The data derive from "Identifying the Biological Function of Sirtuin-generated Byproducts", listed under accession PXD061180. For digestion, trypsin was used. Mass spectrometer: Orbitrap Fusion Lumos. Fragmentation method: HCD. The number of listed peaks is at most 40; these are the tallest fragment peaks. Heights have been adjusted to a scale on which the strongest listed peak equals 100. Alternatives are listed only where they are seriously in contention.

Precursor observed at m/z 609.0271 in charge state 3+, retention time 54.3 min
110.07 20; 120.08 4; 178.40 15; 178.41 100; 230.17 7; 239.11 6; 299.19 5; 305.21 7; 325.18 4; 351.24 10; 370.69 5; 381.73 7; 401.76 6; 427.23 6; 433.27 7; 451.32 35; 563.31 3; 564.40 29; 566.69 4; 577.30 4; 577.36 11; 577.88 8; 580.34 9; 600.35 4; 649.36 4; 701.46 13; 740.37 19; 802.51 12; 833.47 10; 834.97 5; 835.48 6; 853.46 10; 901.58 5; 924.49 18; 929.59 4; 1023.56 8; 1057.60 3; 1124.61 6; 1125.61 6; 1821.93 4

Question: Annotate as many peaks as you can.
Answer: 451.32 y1, 564.40 y2, 701.46 y3, 351.24 y3(2+), 802.51 y4, 401.76 y4(2+), 901.58 y5, 433.27 b1, 580.34 b2, 740.37 b3, 853.46 b4, 924.49 b5, 1023.56 b6, 1124.61 b7, 563.31 b2-17, 239.11 internal TH, 110.07 immonium H, 120.08 immonium F, 305.21 intact tag, 1125.61 b7 iso1

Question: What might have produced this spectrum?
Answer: [TMTpro]-QFC[Carbamidomethyl]IAVTHLK[TMTpro] (99%)

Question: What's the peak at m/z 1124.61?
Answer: Identity of m/z 1124.61: b7 - the first 7 residues (QFCIAVT), charge 1+.